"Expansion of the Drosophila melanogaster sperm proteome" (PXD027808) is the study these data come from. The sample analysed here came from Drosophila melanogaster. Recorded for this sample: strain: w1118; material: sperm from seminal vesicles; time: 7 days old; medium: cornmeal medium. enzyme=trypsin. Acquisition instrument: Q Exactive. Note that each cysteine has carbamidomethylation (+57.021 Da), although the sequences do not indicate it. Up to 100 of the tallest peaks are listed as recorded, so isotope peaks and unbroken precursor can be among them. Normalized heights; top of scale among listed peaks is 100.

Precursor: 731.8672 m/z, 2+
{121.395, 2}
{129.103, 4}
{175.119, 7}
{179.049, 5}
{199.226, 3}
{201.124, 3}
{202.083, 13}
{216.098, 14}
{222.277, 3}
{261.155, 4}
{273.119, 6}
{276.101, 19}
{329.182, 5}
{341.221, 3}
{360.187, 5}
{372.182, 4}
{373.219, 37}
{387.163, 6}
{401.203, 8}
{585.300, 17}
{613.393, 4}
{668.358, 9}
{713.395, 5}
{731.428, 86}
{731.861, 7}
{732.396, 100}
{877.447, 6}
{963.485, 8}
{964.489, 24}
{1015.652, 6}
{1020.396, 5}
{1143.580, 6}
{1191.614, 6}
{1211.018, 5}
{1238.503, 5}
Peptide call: NSANISYKPDPTR
How sure: 0.99
Modified residues: none | Precursor error: -0.9 ppm | Intensity explained: 22%
Peak labels:
175.119	y1
202.083	b2
273.119	b3
373.219	y3
387.163	b4
585.300	y5
713.395	y6
963.485	y8